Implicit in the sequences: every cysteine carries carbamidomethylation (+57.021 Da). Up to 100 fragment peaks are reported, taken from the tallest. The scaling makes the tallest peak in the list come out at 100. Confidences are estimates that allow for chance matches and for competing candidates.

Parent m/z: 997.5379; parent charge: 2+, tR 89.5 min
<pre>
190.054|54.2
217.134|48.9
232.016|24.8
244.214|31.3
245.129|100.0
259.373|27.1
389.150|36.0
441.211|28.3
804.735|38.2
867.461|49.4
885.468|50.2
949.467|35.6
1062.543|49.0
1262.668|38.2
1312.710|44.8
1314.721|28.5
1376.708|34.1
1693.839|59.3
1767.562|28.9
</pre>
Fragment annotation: y(8) = 949.467, y(9) = 1062.543, y(11) = 1262.668, y(12) = 1376.708, y(15)++ = 867.461, y(8)-CH4SO = 885.468, y(12)-CH4SO = 1312.710
Leading candidate: FIPFLNSLIEM(ox)TQSPIK
Probability correct: 0.90
Next best: n/a
Modifications: oxidation on M11 | Calculated mass: 1993.0594 Da | Precursor error: +0.9 ppm | Protein: Uncharacterized protein (EHI_197320, C4LVE8) | Species: Entamoeba histolytica | Order not fixed by the main ion series: F1-I2, P3-L5, S7-L8, E10-K17

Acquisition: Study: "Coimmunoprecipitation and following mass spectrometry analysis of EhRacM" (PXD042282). The sample was prepared from Entamoeba histolytica HM-1:IMSS. Sample conditions: strain: HM-1:IMSS; material: trophozoites; genotype: HA-EhRacM overexpression; treatment: DSP crosslinking; medium: BIS medium; extract: anti-HA co-immunoprecipitation eluate. The protease here was trypsin. Spectra from Orbitrap Fusion Lumos.